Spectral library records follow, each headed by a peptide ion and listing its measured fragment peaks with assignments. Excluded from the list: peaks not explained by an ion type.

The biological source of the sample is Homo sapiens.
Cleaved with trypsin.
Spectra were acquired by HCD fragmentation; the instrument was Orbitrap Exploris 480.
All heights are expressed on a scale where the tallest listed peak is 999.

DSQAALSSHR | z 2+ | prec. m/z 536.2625
158.093	243	y1-NH3
175.120	999	y1
312.178	600	y2
486.242	392	y4
527.253	250	p-H2O 2+
599.325	560	y5
670.362	499	y6
741.403	449	y7
Estimated confidence: near certain

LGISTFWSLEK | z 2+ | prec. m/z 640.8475
120.081	109	Imm-F
129.103	105	y1-H2O
143.118	175	a2
147.113	97	y1
159.092	192	Imm-W
171.113	233	b2
173.129	93	internal-IS-CO
183.113	133	internal-IS-H2O
201.124	158	internal-IS
258.145	120	y2-H2O
276.156	85	y2
389.240	114	y3
476.272	235	y4
662.351	265	y5
809.419	280	y6
910.468	324	y7
979.491	79	y8-H2O
997.500	999	y8
1110.584	113	y9
1167.604	421	y10
Estimated confidence: near certain

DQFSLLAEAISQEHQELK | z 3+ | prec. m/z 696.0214
120.081	360	Imm-F
129.103	126	y1-H2O
147.113	180	y1
173.129	113	internal-SL-CO
185.129	145	internal-LA
201.087	141	internal-AE
201.124	169	internal-SL
216.098	107	a2
226.083	137	b2-H2O
227.067	327	b2-NH3
244.093	999	b2
260.197	135	y2
272.124	166	internal-AEA
314.208	110	internal-SLL
385.208	133	internal-LAEA
654.357	190	y5
691.849	204	y12 2+
748.393	134	y13 2+
748.893	140	y13 2+ isotope
783.400	137	y6
911.459	126	y7
998.490	783	y8
1111.574	293	y9
1182.611	373	y10
1311.653	260	y11
1382.692	324	y12
Estimated confidence: near certain